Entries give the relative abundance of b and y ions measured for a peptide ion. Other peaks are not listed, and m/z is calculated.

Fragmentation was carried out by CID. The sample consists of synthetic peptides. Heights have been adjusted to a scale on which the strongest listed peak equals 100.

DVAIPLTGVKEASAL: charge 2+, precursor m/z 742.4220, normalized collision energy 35
(1281.70, 3) <b13>
(1198.70, 1) <y12>
(1194.67, 6) <b12>
(1123.64, 1) <b11>
(1085.62, 100) <y11>
(994.59, 2) <b10>
(988.57, 2) <y10>
(875.48, 7) <y9>
(866.50, 7) <b9>
(774.44, 9) <y8>
(767.43, 2) <b8>
(717.41, 6) <y7>
(710.41, 15) <b7>
(684.91, 8) <y14 2+>
(676.87, 34) <b14 2+>
(641.36, 9) <b13 2+>
(635.37, 6) <y13 2+>
(618.35, 10) <y6>
(609.36, 4) <b6>
(599.86, 5) <y12 2+>
(597.84, 3) <b12 2+>
(562.32, 2) <b11 2+>
(543.31, 18) <y11 2+>
(497.80, 3) <b10 2+>
(496.28, 2) <b5>
(494.79, 1) <y10 2+>
(490.25, 1) <y5>
(399.22, 21) <b4>
(290.17, 2) <y3>
(286.14, 21) <b3>
(215.10, 3) <b2>

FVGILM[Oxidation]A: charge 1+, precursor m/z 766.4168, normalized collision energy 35
(677.37, 100) <b6>
(619.35, 3) <y6>
(530.33, 75) <b5>
(520.28, 38) <y5>
(463.26, 7) <y4>
(417.25, 29) <b4>
(350.17, 68) <y3>
(304.17, 6) <b3>
(247.14, 4) <b2>
(237.09, 5) <y2>

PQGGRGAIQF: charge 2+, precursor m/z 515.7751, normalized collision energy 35
(933.49, 4) <y9>
(865.46, 11) <b9>
(805.43, 40) <y8>
(748.41, 3) <y7>
(737.41, 37) <b8>
(691.39, 6) <y6>
(624.32, 7) <b7>
(553.28, 2) <b6>
(496.26, 3) <b5>
(478.27, 4) <y4>
(467.25, 4) <y9 2+>
(433.24, 100) <b9 2+>
(407.23, 5) <y3>
(403.22, 5) <y8 2+>
(374.71, 3) <y7 2+>
(369.21, 7) <b8 2+>
(346.20, 2) <y6 2+>
(340.16, 1) <b4>
(312.66, 2) <b7 2+>
(294.14, 9) <y2>
(283.14, 2) <b3>
(277.15, 14) <b6 2+>
(226.12, 15) <b2>
(166.09, 12) <y1>

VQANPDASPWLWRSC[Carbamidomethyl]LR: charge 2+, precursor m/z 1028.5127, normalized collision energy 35
(1881.91, 2) <b16>
(1521.76, 2) <b13>
(1431.73, 6) <y11>
(1273.66, 2) <y9>
(990.53, 1) <y7>
(914.95, 4) <y15 2+>
(879.43, 3) <y14 2+>
(877.45, 1) <y6>
(822.41, 5) <y13 2+>
(716.37, 100) <y11 2+>
(680.85, 2) <y10 2+>
(637.33, 3) <y9 2+>
(625.29, 2) <b6>
(535.27, 3) <y4>

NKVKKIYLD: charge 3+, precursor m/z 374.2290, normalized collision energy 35
(779.47, 1) <y6>
(711.49, 3) <b6>
(651.37, 2) <y5>
(503.82, 24) <y8 2+>
(494.32, 100) <b8 2+>
(470.31, 4) <b4>
(439.77, 15) <y7 2+>
(437.78, 16) <b7 2+>
(410.19, 2) <y3>
(390.24, 2) <y6 2+>
(356.25, 17) <b6 2+>
(342.21, 12) <b3>
(326.19, 2) <y5 2+>
(299.71, 3) <b5 2+>
(247.13, 3) <y2>
(243.15, 6) <b2>
(134.04, 27) <y1>

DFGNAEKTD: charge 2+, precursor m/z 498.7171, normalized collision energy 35
(863.39, 35) <b8>
(762.34, 20) <b7>
(734.33, 100) <y7>
(677.31, 17) <y6>
(634.25, 18) <b6>
(563.27, 39) <y5>
(505.20, 12) <b5>
(492.23, 21) <y4>
(441.20, 17) <y8 2+>
(434.17, 23) <b4>
(432.20, 22) <b8 2+>
(381.67, 1) <b7 2+>
(367.67, 4) <y7 2+>
(363.19, 22) <y3>
(339.16, 1) <y6 2+>
(320.12, 7) <b3>
(263.10, 34) <b2>
(246.62, 4) <y4 2+>
(235.09, 73) <y2>

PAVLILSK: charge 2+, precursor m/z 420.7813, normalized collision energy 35
(743.50, 39) <y7>
(694.45, 2) <b7>
(672.47, 100) <y6>
(607.42, 8) <b6>
(573.40, 49) <y5>
(494.33, 13) <b5>
(460.31, 21) <y4>
(381.25, 15) <b4>
(347.23, 13) <y3>
(268.17, 23) <b3>
(234.14, 13) <y2>
(169.10, 46) <b2>
(147.11, 4) <y1>